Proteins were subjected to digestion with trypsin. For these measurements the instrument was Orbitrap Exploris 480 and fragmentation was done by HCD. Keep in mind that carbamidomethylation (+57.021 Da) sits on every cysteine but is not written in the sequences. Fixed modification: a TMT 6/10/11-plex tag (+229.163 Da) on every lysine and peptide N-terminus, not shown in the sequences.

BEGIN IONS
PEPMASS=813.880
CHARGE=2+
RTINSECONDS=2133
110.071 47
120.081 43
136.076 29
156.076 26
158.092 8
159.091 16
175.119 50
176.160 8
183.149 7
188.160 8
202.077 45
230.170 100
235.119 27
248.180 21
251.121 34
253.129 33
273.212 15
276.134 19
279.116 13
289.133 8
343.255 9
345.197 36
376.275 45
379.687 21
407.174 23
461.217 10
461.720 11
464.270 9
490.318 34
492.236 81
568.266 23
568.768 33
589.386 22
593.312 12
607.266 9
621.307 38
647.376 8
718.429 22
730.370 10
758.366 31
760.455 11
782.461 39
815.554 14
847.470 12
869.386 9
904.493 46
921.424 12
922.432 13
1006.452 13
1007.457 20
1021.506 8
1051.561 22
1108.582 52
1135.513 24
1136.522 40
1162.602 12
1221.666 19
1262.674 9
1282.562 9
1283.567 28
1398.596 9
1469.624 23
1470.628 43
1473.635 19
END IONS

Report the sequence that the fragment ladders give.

Precursor neutral mass is 1625.745 Da (m/z 813.880, charge state 2+).

y ions, from the C-terminus, starting at water plus a proton (19.018):
y1 175.119: +156.101 = R
y3 492.236: +317.117 = a gap, perhaps M + W
y4 607.266: +115.030 = D
y6 869.386: +262.120 = a gap, perhaps V + Y
y7 1006.452: +137.066 = H
y9 1282.562: +276.110 = a gap, perhaps E + F
Interval from the last y ion to the full peptide (MH+): 344.19 = D with the terminal +229.16

The b ladder begins at 1.007 (a proton) and is read from the N-terminus:
b1 345.197: +344.190 = D with the terminal +229.16
b3 621.307: +276.110 = a gap, perhaps E + F
b4 758.366: +137.059 = H
b5 921.424: +163.058 = Y
b7 1135.513: +214.089 = a gap, perhaps D + V
Between the last b ion and the whole peptide (MH+ - H2O): 473.23 = residues not identified by this step

The complement of y 607.266 lies 99.07 from b 921.424: V

What the steps support is D(276.110 Da)HYVD(317.117 Da)R; they leave the rest open.

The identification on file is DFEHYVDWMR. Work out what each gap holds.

276.110 = FE (calculated 276.111)
317.117 = WM (calculated 317.120)
Calculated mass 1625.750 Da; observed 1625.745 Da.

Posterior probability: 0.99
Explained peaks:
mz,ion
110.071,Imm-H
120.081,Imm-F
136.076,Imm-Y
158.092,y1-NH3
159.091,Imm-W
175.119,y1
230.170,intact tag
289.133,y2-NH3
345.197,b1
461.217,b5²⁺
461.720,b5²⁺ isotope
464.270,a2
492.236,y3
568.266,b7²⁺
593.312,a3
607.266,y4
621.307,b3
730.370,a4
758.366,b4
869.386,y6
921.424,b5
922.432,b5 isotope
1006.452,y7
1135.513,b7
1282.562,y9